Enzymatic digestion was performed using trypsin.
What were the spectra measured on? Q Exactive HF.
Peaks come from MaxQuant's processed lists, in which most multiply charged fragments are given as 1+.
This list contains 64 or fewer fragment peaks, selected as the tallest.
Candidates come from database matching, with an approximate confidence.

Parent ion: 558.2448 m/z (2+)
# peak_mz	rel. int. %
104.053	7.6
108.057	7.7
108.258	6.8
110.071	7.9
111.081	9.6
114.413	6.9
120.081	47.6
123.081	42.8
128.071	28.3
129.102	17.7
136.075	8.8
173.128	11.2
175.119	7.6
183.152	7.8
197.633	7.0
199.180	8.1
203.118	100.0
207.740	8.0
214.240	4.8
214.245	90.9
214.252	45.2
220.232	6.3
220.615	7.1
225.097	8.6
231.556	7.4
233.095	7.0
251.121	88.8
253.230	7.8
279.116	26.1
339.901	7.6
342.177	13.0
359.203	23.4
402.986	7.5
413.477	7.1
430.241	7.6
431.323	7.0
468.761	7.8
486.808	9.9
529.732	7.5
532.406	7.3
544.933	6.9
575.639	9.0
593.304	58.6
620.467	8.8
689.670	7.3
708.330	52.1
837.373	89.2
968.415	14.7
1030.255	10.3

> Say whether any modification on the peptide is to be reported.
No modifications to list.

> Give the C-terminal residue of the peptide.
Residue: arginine (R).

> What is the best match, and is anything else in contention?
FMEDYAPSR (prob. 99%)

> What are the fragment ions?
y7+: 837.37
a2+: 251.12
y5+: 593.30
y6+: 708.33
immonium F: 120.08
b2+: 279.12
y3+: 359.20
y8+: 968.42
y3-NH3+: 342.18
immonium Y: 136.08
y1+: 175.12
y4+: 430.24
immonium M: 104.05